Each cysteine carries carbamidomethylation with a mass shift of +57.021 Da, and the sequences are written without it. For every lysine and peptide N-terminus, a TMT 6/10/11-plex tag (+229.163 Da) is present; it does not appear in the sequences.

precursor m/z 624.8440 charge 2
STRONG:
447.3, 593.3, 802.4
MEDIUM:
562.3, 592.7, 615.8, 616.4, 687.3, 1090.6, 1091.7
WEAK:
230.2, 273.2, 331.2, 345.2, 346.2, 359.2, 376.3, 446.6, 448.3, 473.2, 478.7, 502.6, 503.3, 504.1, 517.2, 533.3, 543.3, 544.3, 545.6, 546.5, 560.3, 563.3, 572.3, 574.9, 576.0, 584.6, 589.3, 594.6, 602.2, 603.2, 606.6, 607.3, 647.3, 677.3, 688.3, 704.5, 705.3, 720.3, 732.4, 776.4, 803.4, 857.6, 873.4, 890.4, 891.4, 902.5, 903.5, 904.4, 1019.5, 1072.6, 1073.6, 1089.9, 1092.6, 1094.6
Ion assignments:
376.3 → y1 +K
447.3 → y2 +A
562.3 → y3 +D
677.3 → y4 +D
776.4 → y5 +V
890.4 → y6 +N
473.2 → b2 +EN
572.3 → b3 +V
687.3 → b4 +D
802.4 → b5 +D
331.2 → a1
615.8 → precursor-H2O++
448.3 → y2 isotope
563.3 → y3 isotope
688.3 → b4 isotope
803.4 → b5 isotope
891.4 → y6 isotope
Candidate sequences:
* ENVDDAK (0.99)
Theoretical neutral mass: 1247.6763 Da
Mass error: -2.3 ppm
Cleavages seen: 6 of 6
Species: Rattus norvegicus
Precursor neutral mass: 1247.673 Da

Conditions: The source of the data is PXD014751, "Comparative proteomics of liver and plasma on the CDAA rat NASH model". The sample was taken from Rattus norvegicus. The proteins underwent trypsin digestion. Instrument used: Orbitrap Fusion Lumos. Fragmentation used: CID. Low-resolution MS/MS; allow 0.5 m/z on fragment masses.